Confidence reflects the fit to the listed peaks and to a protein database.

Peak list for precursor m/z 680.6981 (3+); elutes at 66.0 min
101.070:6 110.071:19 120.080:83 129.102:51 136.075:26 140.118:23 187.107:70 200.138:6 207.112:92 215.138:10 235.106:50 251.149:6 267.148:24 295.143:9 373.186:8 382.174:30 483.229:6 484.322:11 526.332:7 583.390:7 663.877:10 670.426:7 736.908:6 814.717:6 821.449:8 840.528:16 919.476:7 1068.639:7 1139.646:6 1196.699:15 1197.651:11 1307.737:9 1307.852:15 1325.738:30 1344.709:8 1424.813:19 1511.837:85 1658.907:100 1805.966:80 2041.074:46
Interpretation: SFFFSVEQDIAVKNLKPA (prob. 99%)
Molecular formula: C96H146N22O27
Calculated monoisotopic mass: 2039.0728 Da
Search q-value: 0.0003
Source protein: Pregnancy zone protein (LOC506828, F1MJK3)
Observed mass: 2039.072 Da
Interpreted peaks: 101.070 = Imm-Q | 120.080 = Imm-F | 187.107 = y2 | 207.112 = a2 | 235.106 = b2 | 267.148 = internal FF-CO | 295.143 = internal FF | 382.174 = b3 | 484.322 = internal KNLK | 670.426 = y6 | 821.449 = y15-NH3++ | 840.528 = y8 | 1068.639 = y10 | 1196.699 = y11 | 1307.737 = y12-H2O | 1325.738 = y12 | 1424.813 = y13 | 1511.837 = y14 | 1658.907 = y15 | 1805.966 = y16

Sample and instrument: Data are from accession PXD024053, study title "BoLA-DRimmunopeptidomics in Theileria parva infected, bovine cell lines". The sample material stems from Bos taurus. Cell lysis, BoLA-I depletion then BoLA-DR immunoaffinity capture (ILA-21), acid elution, RP-HPLC fractionation with odd/even pooling; nanoLC-MS/MS on PepMap C18, HCD top20 on Orbitrap Fusion Lumos or Q Exactive HF-X. Undigested sample; no protease applied.